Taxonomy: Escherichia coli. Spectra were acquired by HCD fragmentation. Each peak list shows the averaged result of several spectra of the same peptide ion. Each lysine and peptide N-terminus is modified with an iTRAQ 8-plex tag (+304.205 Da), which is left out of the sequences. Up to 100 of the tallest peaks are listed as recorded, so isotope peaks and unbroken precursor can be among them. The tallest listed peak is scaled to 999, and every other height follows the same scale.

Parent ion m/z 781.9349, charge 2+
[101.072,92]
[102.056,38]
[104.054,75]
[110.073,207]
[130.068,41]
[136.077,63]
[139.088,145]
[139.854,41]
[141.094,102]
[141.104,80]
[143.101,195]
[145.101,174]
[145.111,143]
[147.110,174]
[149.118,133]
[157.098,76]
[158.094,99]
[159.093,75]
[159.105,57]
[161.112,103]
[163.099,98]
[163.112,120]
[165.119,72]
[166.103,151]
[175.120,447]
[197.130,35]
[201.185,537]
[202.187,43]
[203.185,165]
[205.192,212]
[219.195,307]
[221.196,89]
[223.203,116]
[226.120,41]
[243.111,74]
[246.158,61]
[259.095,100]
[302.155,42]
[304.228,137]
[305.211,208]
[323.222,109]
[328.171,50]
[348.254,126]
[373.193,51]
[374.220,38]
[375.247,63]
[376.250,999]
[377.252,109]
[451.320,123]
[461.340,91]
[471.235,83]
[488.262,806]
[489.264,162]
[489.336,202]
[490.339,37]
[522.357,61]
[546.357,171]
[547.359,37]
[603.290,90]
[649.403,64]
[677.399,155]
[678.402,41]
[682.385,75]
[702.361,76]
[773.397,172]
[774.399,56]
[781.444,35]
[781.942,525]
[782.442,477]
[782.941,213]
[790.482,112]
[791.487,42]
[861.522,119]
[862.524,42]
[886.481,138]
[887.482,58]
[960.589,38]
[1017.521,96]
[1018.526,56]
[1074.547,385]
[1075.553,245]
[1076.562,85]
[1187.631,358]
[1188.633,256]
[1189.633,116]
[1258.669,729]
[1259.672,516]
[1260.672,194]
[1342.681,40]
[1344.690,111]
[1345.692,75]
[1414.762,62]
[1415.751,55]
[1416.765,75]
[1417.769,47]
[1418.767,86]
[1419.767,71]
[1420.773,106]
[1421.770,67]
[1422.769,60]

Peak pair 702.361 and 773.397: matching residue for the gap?
Between the peaks lies a gap of 71.036, matching alanine (A), for which the residue mass is 71.037.

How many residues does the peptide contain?
12 residues.

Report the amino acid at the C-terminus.
Arginine, R.

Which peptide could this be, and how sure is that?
{"ALGMLAVDNQAR": "99%"}

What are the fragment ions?
- y1 +R, 175.120
- y2 +A, 246.158
- y3 +Q, 374.220
- y4 +N, 488.262
- y5 +D, 603.290
- y6 +V, 702.361
- y7 +A, 773.397
- y8 +L, 886.481
- y9 +M, 1017.521
- y10 +G, 1074.547
- y11 +L, 1187.631
- b1 +A, 376.250
- b2 +L, 489.336
- b3 +G, 546.357
- b4 +M, 677.399
- b5 +L, 790.482
- b6 +A, 861.522
- b7 +V, 960.589
- y1-NH3, 158.094
- y4-NH3, 471.235
- a1, 348.254
- a2, 461.340
- a4, 649.403
- p(2+), 781.942
- internal-NQ, 243.111
- internal-LGM, 302.155
- internal-GMLA, 373.193
- imm. Q, 101.072
- imm. M, 104.054
- whole tag, 305.211
- b1 13C, 377.252
- y4 13C, 489.264
- b2 13C, 490.339
- b3 13C, 547.359
- b4 13C, 678.402
- y7 13C, 774.399
- p(2+) 13C, 782.442
- p(2+) 13C2, 782.941
- b5 13C, 791.487
- b6 13C, 862.524
- y8 13C, 887.482
- y9 13C, 1018.526
- y10 13C, 1075.553
- y10 13C2, 1076.562
- y11 13C, 1188.633
- y11 13C2, 1189.633

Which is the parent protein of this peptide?
Formate dehydrogenase-O major subunit (fdoG, P32176), residues 183 to 194.

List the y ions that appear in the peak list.
y1, y2, y3, y4, y5, y6, y7, y8, y9, y10 and y11.

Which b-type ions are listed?
b1, b2, b3, b4, b5, b6 and b7.